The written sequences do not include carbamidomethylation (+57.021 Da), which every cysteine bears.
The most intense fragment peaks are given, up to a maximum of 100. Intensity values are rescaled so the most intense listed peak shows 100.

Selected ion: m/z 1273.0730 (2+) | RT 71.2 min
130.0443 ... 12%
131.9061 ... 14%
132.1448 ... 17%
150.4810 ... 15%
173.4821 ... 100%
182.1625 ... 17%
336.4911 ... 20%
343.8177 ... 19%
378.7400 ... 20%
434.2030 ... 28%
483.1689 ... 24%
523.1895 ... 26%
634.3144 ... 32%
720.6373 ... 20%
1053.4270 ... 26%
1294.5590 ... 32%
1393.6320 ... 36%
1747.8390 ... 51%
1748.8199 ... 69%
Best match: VM(+15.99)EM(+15.99)FQPSAVVLQCGSDSLSGDR (prob. 0.90)
Calculated mass: 2544.1295 Da | Bond coverage: 7 of 22 | Protein's organism: Homo sapiens | Neutral mass: 2544.131 Da | Order not fixed by the main ion series: V1-M4, F5-Q6, P7-A9, L12-D17, S18-L19, S20-R23
Ions assigned: [(434.2030, "y4+"), (634.3144, "y6+"), (1294.5590, "y12+"), (1393.6320, "y13+"), (1747.8390, "y17+"), (523.1895, "b4+"), (1053.4270, "b9+")]

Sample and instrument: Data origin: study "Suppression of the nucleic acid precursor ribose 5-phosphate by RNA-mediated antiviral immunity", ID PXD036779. Species: Homo sapiens. Recorded for this sample: strain: HEK293 (PKR suppressed); material: cells; time: 48 h after transfection; extract: GFP-Trap pull-down, tryptic digest. Digestion protease: trypsin. Source instrument: Orbitrap Fusion.